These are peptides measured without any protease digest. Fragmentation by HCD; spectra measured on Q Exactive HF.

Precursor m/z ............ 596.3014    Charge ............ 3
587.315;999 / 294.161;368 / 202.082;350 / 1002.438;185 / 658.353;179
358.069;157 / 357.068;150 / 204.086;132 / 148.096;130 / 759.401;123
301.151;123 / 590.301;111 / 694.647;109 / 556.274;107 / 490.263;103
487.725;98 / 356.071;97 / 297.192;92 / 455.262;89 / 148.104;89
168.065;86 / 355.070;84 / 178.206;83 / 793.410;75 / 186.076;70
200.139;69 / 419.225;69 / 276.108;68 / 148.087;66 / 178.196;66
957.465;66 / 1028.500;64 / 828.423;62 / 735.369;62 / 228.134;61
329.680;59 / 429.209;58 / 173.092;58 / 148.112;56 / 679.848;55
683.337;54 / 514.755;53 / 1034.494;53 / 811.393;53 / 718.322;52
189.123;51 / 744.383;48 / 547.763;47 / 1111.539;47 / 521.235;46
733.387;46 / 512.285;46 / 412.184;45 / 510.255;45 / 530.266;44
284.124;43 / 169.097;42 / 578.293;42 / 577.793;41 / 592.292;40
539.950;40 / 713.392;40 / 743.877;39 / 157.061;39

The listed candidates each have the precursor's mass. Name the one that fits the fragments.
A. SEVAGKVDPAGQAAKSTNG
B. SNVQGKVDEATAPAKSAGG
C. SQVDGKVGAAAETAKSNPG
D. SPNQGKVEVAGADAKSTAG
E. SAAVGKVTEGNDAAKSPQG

B, that is, SNVQGKVDEATAPAKSAGG. Per candidate, the matched b and y ions number 0 for A, 18 for B, 1 for C, 0 for D and 6 for E.

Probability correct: 99%
Marked peaks: internal AP (169.10), internal AT (173.09), internal AK (200.14), b2 (202.08), internal VQ (228.13), b3-NH3 (284.12), y7(2+) (294.16), internal PAK (297.19), b3 (301.15), y8(2+) (329.68), b4-NH3 (412.18), y5 (419.23), b4 (429.21), internal PAKSA (455.26), y6 (490.26), internal PAKSAG (512.29), b10(2+) (514.76), b11-H2O(2+) (556.27), y7 (587.32), p-H2O(3+) (590.30), y8 (658.35), y15(2+) (679.85), b7 (713.39), y16-NH3(2+) (735.37), y16(2+) (743.88), y16(2+) M+1 (744.38), y9 (759.40), y17(2+) (793.41), b8-NH3 (811.39), b8 (828.42), b9 (957.47), b10 (1028.50), b11-H2O (1111.54)